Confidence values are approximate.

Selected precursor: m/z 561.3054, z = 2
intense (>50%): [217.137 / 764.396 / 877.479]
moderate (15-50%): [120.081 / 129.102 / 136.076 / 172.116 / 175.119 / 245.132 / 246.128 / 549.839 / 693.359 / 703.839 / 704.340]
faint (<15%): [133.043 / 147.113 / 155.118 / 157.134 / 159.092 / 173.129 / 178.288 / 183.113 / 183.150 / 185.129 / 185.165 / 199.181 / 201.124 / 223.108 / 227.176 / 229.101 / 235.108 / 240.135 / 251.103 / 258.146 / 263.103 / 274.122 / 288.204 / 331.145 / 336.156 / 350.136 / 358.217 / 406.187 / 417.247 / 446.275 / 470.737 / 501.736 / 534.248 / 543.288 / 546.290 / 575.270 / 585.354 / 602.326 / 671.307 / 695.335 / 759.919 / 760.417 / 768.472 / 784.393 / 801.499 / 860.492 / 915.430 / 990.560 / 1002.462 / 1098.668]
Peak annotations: immonium F (120.081), internal LA-CO (157.134), y1 (175.119), internal LA (185.129), internal IL-CO (199.181), a2 (217.137), internal IL (227.176), b2 (245.132), y2 (288.204), b3 (358.217), y3 (417.247), y4 (546.290), y5 (693.359), y6 (764.396), y7 (877.479), y8 (990.560)
Peptide: MILAFEELR, 99%
Modified residues: none; Formula: C51H84N12O14S; Monoisotopic mass: 1120.5951 Da; Error: +1.1 ppm; Backbone bonds with an ion: 8 of 8; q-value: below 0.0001; Protein: Synaptonemal complex protein 1 (Sycp1, Q62209); Taxon: Mus musculus; Neutral mass: 1120.596 Da; Order not fixed by the main ion series: none
Further peaks fit a co-eluting peptide: C(cam)LGSLFSMLHQAC(cam)R, 3+, precursor 560.60. Ions: b2 (274.122), b3 (331.145), y3 (406.187), y4 (534.248), y5 (671.307), y6 (784.393), y7 (915.430), y8 (1002.462)

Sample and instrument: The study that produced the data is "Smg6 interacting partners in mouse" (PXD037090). Sample origin: Mus musculus. The sample: material: chromatoid body from testis; genotype: control (Smg6 floxed, Ngn3-Cre negative); extract: DDX4 immunoprecipitation (chromatoid body isolation). Digestion enzyme: trypsin. Recorded with HCD fragmentation (instrument: LTQ Orbitrap Elite).